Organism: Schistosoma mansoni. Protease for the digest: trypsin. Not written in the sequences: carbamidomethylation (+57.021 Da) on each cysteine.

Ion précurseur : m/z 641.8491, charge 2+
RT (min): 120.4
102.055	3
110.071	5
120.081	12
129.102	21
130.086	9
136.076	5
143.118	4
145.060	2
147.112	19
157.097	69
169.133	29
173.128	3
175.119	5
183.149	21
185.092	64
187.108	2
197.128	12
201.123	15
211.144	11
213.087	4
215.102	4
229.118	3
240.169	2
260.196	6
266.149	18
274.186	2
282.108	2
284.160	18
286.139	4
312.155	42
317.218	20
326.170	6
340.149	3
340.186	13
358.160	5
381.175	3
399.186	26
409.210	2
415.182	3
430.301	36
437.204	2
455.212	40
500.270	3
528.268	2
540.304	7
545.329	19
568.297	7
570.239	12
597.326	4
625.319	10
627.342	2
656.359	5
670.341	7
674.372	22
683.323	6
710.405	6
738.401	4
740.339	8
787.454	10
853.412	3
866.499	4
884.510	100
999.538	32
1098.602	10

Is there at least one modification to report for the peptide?
Nope.

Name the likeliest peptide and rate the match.
1) SPVDPIEDLGLK (0.99)

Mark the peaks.
y1 at 147.112 | y2 at 260.196 | y3 at 317.218 | y4 at 430.301 | y5 at 545.329 | y6 at 674.372 | y7 at 787.454 | y8 at 884.510 | y9 at 999.538 | y9(2+) at 500.270 | y10 at 1098.602 | b2 at 185.092 | b3 at 284.160 | b4 at 399.186 | y1-18 at 129.102 | y1-17 at 130.086 | y6-18 at 656.359 | y8-18 at 866.499 | b3-18 at 266.149 | b4-18 at 381.175 | a2 at 157.097 | int PV-28 at 169.133 | int PI-28 at 183.149 | int VD-28 at 187.108 | int PV at 197.128 | int DL-28 at 201.123 | int PI at 211.144 | int DP at 213.087 | int VD at 215.102 | int DL at 229.118 | int DLG at 286.139 | int PVD at 312.155 | int DPI at 326.170 | int IED-18 at 340.149 | int PIE at 340.186 | int IED at 358.160 | int PVDP at 409.210 | int EDLG at 415.182 | int DPIE at 455.212 | int PIEDL at 568.297 | int PIEDLG at 625.319 | immonium E at 102.055

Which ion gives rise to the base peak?
m/z 884.510 is due to y8, that is, the last 8 residues (PIEDLGLK), charge 1+.

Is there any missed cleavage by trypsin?
No missed cleavages.